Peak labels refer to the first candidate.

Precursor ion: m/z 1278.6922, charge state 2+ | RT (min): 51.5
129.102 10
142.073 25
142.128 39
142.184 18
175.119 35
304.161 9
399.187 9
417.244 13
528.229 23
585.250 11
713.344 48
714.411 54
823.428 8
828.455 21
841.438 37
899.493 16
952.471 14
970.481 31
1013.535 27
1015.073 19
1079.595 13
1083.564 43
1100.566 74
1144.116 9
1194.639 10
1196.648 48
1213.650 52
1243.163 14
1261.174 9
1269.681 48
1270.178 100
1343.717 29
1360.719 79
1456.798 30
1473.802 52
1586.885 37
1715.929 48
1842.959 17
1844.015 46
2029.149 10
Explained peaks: 175.119 is y(1); 304.161 is y(2); 417.244 is y(3); 714.411 is y(6); 828.455 is y(7); 899.493 is y(8); 1013.535 is y(9); 1100.566 is y(10); 1213.650 is y(11); 1360.719 is y(12); 1473.802 is y(13); 1586.885 is y(14); 1715.929 is y(15); 1844.015 is y(16); 2029.149 is y(18); 1015.073 is y(18)^2; 1079.595 is y(19)^2; 1144.116 is y(20)^2; 1194.639 is y(21)^2; 1243.163 is y(22)^2; 399.187 is b(4); 528.229 is b(5); 585.250 is b(6); 713.344 is b(7); 841.438 is b(8); 970.481 is b(9); 1083.564 is b(10); 1196.648 is b(11); 1343.717 is b(12); 1456.798 is b(13); 1842.959 is b(17); 823.428 is b(8)-H2O; 952.471 is b(9)-H2O; 1269.681 is precursor-H2O^2; 1270.178 is precursor-NH3^2
Proposed sequence: APTEEGKKELLFLSNANPSLLER (very strong)
Monoisotopic mass: 2555.3595 Da | Cleavages seen: 20 of 22 | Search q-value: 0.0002 | Protein match: Small ribosomal subunit protein mS29 (DAP3, P51398) | Taxon: Homo sapiens

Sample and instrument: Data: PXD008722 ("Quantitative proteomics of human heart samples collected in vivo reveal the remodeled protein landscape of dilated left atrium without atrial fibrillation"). Biological source: Homo sapiens. Conditions of this sample: material: right atrium biopsy; clinical group: mitral valve regurgitation; fraction: 12. Digestion protease: trypsin. MS/MS on Q Exactive, fragmentation by HCD.